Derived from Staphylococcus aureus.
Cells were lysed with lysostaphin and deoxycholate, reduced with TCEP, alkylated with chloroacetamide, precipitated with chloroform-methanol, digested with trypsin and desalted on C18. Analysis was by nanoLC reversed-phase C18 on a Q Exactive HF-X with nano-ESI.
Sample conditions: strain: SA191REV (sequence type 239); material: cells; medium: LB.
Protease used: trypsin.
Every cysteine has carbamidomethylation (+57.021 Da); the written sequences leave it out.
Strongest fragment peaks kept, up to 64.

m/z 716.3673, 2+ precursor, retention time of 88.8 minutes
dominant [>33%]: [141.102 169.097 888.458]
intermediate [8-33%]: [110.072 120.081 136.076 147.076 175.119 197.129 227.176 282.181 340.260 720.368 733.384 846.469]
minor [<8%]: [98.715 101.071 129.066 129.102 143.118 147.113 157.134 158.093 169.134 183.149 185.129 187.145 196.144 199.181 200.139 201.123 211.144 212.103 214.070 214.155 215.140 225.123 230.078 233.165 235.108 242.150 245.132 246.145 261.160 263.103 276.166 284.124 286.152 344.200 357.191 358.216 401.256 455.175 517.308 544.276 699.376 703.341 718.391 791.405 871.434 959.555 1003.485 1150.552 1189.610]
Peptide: PALFDPAPLYGDR [near certain]
Modifications: none
Matched intensity: 62%
Bond coverage: 7 of 12
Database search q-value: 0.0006
Residues the ladder does not order: P1-A2, P8-D12
Matched peaks:
imm. F	120.081
imm. Y	136.076
a2	141.102
AL-CO internal	157.134
y1-NH3	158.093
b2	169.097
y1	175.119
PL-CO internal	183.149
AL internal	185.129
PL internal	211.144
LF-CO internal	233.165
FD-CO internal	235.108
LF internal	261.160
FD internal	263.103
b3	282.181
DPA internal	284.124
b5	544.276
y6-NH3	703.341
y6	720.368
y7	791.405
y8-NH3	871.434
y8	888.458
y9	1003.485
y10	1150.552